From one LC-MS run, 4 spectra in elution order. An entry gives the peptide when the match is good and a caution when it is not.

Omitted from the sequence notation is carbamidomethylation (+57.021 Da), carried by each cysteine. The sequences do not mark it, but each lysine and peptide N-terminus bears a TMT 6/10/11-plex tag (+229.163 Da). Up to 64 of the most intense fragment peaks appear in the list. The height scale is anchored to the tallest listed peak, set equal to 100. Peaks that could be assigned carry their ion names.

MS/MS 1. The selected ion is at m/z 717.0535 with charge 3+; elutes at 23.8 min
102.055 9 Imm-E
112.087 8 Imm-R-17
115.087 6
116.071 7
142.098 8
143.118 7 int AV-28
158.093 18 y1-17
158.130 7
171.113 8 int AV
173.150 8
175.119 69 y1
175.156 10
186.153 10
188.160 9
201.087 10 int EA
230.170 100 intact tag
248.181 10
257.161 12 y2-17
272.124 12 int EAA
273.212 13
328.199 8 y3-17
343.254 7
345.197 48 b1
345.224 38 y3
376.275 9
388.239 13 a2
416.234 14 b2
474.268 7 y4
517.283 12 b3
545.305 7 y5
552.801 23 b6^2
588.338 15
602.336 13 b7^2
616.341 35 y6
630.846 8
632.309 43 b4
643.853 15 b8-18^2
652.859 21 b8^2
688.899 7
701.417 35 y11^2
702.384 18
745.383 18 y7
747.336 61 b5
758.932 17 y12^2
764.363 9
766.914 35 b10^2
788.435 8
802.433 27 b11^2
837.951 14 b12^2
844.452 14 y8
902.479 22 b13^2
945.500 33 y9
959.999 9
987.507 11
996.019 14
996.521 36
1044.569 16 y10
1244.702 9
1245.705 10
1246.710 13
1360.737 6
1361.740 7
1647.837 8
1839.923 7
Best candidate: DATDDKVTVEAAEAVR at M+1 [0.99]
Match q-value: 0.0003 | Protein match: Isocitrate dehydrogenase [NADP] (idh1, Q802Y2) | Precursor neutral mass: 2148.139 Da (M+1 peak) | Order not fixed by the main ion series: A14-V15

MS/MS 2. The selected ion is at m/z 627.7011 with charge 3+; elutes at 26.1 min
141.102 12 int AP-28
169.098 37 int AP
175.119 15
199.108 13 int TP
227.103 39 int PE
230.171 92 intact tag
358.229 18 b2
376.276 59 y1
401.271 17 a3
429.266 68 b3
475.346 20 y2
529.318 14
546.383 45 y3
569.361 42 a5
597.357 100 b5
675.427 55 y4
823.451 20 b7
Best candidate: AGAPAPETPAIEAVK at M+1 [0.99]
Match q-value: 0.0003 | Protein match: Protein phosphatase 1B (ppm1ba, Q68FN4) | Precursor neutral mass: 1880.081 Da (M+1 peak) | Order not fixed by the main ion series: A1-G2, P4-A5, P6-E7, T8-I11

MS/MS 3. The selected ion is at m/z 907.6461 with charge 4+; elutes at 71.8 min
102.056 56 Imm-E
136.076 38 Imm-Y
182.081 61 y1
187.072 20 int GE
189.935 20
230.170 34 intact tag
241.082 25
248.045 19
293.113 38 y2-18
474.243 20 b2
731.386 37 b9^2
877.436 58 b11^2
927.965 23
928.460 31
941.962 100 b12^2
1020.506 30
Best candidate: EDMAALEKDYEEVGTDSVGEEDEEGEEY at M+2 [0.60]
Precursor neutral mass: 3626.555 Da (M+2 peak)

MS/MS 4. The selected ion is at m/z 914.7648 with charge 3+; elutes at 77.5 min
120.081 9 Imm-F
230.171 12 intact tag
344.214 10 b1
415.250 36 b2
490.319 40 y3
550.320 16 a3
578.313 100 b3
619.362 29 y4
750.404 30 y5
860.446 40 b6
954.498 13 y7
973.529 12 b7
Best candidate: NAYPGQISSNM[+15.9949]FCAGFMEGGK at M+2 [0.80]; alternatively NAYPGQISSN[+0.9840]M[+15.9949]FCAGFMEGGK at M+1 [0.10]
The 1 Da shift has two readings: isotope or deamidation.
Protein match: trypsin (prss1, Q561Z7) | Precursor neutral mass: 2741.273 Da (M+2 peak)

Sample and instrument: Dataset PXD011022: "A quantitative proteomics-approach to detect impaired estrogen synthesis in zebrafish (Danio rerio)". Sample: Danio rerio. Sample conditions: material: testis; time: 21 days exposure. Peptides were generated by digestion with trypsin. Spectra from Q Exactive.